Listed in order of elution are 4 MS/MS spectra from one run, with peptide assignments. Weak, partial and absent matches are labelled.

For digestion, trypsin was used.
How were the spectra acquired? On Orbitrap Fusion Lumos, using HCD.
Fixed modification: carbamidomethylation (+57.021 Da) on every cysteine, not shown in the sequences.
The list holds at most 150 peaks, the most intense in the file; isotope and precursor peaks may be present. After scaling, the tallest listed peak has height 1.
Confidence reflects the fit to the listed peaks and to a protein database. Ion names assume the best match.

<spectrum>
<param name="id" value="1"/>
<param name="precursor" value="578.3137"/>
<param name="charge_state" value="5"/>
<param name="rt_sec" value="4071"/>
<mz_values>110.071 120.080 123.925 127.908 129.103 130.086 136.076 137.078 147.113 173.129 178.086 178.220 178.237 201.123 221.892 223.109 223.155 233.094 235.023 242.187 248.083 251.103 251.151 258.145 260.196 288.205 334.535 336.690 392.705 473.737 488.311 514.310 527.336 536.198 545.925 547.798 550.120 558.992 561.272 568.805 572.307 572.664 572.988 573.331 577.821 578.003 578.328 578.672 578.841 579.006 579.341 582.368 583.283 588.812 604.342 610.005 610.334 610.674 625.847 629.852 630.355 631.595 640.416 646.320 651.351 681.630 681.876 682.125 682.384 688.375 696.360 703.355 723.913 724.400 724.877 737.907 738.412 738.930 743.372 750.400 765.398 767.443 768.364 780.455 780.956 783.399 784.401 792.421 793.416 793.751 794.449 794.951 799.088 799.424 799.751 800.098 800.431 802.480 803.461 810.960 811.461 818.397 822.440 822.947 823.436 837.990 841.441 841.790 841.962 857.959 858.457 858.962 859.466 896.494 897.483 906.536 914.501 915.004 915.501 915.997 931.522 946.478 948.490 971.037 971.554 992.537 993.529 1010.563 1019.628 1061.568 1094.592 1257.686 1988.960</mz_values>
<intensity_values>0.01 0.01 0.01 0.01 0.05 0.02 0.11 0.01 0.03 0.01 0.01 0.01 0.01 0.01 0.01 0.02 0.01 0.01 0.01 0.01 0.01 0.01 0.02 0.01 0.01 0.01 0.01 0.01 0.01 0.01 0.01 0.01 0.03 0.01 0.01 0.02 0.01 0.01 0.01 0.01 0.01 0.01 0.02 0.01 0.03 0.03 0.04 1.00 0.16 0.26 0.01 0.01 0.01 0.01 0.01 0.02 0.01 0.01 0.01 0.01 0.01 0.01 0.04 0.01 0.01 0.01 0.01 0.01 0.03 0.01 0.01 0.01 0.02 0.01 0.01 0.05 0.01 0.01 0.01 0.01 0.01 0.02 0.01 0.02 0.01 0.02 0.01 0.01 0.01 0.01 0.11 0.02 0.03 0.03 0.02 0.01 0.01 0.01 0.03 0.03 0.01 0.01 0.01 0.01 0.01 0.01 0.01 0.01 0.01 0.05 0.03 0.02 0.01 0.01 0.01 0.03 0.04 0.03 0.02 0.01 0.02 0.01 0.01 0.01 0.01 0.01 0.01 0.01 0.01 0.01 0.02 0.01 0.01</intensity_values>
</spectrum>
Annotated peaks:
  147.113 y1 +K
  488.311 y4 +ELV
  750.400 y6 +FD
  992.537 y8 +EL
  1257.686 y10 +HK
  822.440 y13(2+) +EEK
  857.959 y14(2+) +A
  572.307 y14(3+)
  914.501 y15(2+) +L
  610.005 y15(3+)
  971.037 y16(2+) +I
  799.088 y20(3+)
  841.790 y21(3+) +K
  251.103 b2 +YS
  946.478 b8
  473.737 b8(2+)
  129.103 y1-H2O
  130.086 y1-NH3
  233.094 b2-H2O
  223.109 a2
  110.071 immonium H
  120.080 immonium F
  136.076 immonium Y
  137.078 immonium Y 13C
  610.334 y15(3+) 13C
  610.674 y15(3+) 13C2
  799.424 y20(3+) 13C
  822.947 y13(2+) 13C
  858.457 y14(2+) 13C
  858.962 y14(2+) 13C2
  859.466 y14(2+) 13C3
  915.004 y15(2+) 13C
  915.501 y15(2+) 13C2
  915.997 y15(2+) 13C3
Call: YSLKPNDQILAEEKHKELFDELVK as its M+1 isotope
Conf.: almost certain, 98%
Mods: none | Chemical formula: C131H208N32O41 | Monoisotopic mass: 2885.5175 Da | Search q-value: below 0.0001 | Order taken from the database: Y1-S2, P5-Q8, E12-K14, H15-K16, E17-L18, F19-D20, E21-V23

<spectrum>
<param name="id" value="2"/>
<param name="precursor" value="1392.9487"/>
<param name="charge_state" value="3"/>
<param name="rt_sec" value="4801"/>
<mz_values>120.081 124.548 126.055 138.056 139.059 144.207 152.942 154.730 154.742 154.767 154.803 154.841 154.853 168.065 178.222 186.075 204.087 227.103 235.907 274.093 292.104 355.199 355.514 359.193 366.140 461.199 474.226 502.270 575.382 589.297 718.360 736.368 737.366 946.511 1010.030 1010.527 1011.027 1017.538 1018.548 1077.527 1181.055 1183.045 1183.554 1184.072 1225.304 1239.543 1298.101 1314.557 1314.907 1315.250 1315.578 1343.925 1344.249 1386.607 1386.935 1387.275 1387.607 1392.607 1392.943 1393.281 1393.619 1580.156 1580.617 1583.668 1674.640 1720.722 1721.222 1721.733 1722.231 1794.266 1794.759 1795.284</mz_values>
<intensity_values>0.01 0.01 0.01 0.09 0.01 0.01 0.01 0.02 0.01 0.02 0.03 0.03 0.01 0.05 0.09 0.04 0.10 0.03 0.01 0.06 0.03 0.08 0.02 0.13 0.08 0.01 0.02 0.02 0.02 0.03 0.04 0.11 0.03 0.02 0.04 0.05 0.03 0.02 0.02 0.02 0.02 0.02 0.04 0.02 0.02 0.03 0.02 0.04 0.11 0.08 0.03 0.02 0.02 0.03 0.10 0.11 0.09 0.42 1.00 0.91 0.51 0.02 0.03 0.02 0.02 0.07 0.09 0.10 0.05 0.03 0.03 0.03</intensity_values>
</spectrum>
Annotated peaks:
  359.193 y3 +PDK
  474.226 y4 +D
  1580.156 y26(2+)
  1720.722 y29(2+) +PLA
  1794.266 y30(2+) +F
  461.199 b4
  589.297 b5 +K
  736.368 b6 +F
  946.511 b8 +PL
  1017.538 b9 +A
  1183.045 b20(2+)
  718.360 b6-H2O
  1386.607 precursor-H2O(3+)
  1386.935 precursor-NH3(3+)
  1392.607 precursor(3+)
  355.199 PEK internal
  502.270 PEKF internal
  120.081 immonium F
  737.366 b6 13C
  1018.548 b9 13C
  1183.554 b20(2+) 13C
  1387.275 precursor-NH3(3+) 13C
  1387.607 precursor-NH3(3+) 13C2
  1392.943 precursor(3+) 13C
  1393.281 precursor(3+) 13C2
  1393.619 precursor(3+) 13C3
  1721.222 y29(2+) 13C
  1721.733 y29(2+) 13C2
  1722.231 y29(2+) 13C3
  1794.759 y30(2+) 13C
Call: FSPEKFPLAGLEENYCRNPDNDENGPWCYTTDPDK as its M+1 isotope
Conf.: about even, 60%

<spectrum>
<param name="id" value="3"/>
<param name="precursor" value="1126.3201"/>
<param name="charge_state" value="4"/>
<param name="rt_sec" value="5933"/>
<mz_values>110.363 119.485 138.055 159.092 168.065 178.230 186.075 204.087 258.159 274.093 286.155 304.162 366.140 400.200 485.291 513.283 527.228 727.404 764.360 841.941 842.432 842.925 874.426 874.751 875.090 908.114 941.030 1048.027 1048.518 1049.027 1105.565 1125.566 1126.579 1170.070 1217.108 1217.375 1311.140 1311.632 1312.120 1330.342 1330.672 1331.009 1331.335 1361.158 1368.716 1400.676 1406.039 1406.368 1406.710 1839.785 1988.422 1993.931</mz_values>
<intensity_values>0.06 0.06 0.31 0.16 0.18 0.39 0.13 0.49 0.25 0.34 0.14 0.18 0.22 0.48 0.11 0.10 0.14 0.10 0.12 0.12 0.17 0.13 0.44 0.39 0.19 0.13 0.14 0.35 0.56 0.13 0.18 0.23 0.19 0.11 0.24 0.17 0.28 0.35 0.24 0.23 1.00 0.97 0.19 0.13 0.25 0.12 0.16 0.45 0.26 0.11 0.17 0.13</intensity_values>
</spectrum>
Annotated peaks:
  304.162 y2 +ER
  764.360 y6
  1105.565 y10
  1048.027 y18(2+)
  1170.070 y20(2+) +Q(deam)D
  1361.158 y23(2+) +VPW
  1330.672 y34(3+)
  286.155 b2 +WV
  400.200 b3 +N
  513.283 b4 +L
  841.941 b14(2+)
  941.030 b16(2+) +VV
  258.159 a2
  485.291 a4
  159.092 immonium W
  1331.009 y34(3+) 13C
  1331.335 y34(3+) 13C2
Call: WVNLPEETLLRPAYVVPWQ(deam)DPWEPFYVAGGKVPTFDER
Conf.: less likely, 35%
Close rivals: WVNLPEETLLRPAYVVPWQDPWEPFYVAGGKVPTFDER as its M+1 isotope - less likely, 5%

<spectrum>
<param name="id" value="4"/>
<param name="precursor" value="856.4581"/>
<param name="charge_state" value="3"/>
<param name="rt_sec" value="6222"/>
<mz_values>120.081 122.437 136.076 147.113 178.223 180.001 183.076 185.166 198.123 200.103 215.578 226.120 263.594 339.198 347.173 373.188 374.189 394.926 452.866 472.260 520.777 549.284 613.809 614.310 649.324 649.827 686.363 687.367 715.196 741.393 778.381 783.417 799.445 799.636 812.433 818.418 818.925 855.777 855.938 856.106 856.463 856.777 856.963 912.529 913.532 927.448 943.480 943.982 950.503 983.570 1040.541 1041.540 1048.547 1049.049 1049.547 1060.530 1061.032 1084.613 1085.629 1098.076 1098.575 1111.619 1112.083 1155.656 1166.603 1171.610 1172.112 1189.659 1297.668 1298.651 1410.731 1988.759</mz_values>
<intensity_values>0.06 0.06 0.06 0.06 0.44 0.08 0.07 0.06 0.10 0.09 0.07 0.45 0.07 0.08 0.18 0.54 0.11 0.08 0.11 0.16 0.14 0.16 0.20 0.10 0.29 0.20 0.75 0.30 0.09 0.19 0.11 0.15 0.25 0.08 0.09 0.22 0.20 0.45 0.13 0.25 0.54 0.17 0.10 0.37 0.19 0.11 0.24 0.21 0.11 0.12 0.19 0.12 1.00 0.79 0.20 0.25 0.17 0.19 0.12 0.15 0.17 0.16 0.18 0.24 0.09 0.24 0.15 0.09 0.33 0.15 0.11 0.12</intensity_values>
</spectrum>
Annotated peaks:
  147.113 y1 +K
  686.363 y5
  799.445 y6 +I
  912.529 y7 +I
  983.570 y8 +A
  1084.613 y9 +T
  1155.656 y10 +A
  741.393 b6
  812.433 b7 +A
  927.448 b8 +D
  1040.541 b9 +L
  520.777 b9(2+)
  549.284 b10(2+) +G
  613.809 b11(2+) +E
  1297.668 b12 +A
  649.324 b12(2+)
  1410.731 b13 +L
  818.418 b16-H2O(2+)
  614.310 b11(2+) 13C
  649.827 b12(2+) 13C
  687.367 y5 13C
  818.925 b16-H2O(2+) 13C
  913.532 y7 13C
  1041.540 b9 13C
Call: DVQREIADLGEALATAIIPQWQK as its M+2 isotope
Conf.: highly likely, 90%
Mods: none | Chemical formula: C114H185N31O36 | Monoisotopic mass: 2564.3599 Da | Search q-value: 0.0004 | Order taken from the database: D1-I6, P19-Q22